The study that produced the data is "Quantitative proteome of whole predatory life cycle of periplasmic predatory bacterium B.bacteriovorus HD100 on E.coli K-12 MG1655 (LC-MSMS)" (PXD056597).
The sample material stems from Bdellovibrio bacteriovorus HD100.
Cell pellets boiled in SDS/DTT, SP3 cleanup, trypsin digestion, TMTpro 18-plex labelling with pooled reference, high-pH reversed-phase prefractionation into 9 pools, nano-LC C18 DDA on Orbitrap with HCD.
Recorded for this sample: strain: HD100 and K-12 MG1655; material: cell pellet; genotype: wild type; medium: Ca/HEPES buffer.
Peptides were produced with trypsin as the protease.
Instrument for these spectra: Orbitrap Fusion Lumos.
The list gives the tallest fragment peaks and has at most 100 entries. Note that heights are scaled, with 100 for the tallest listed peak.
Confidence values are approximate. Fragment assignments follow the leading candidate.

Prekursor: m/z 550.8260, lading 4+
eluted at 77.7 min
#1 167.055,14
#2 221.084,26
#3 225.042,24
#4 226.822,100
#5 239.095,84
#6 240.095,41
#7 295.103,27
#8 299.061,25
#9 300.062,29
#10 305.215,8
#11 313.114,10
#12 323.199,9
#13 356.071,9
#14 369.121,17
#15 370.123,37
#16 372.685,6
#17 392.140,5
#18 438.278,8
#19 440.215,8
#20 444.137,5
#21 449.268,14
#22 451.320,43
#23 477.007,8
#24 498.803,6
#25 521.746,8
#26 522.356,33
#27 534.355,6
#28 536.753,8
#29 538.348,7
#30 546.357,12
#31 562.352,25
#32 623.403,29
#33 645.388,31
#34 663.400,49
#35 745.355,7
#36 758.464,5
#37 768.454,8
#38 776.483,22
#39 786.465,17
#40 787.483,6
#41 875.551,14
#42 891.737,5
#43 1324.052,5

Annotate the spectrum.
305.22: whole tag, 449.27: b2, 451.32: y1, 498.80: y6^2, 522.36: y2, 534.36: a3, 562.35: b3, 623.40: y3, 645.39: b4-H2O, 663.40: b4, 768.45: y4-H2O, 776.48: b5, 786.47: y4, 875.55: b6

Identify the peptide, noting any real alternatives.
[TMTpro]-SGLTIVNTNPLYTAK[TMTpro]
Posterior probability: 0.99

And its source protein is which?
Long-chain-fatty-acid--CoA ligase (fadD, Q6MM42), residues 97 to 111.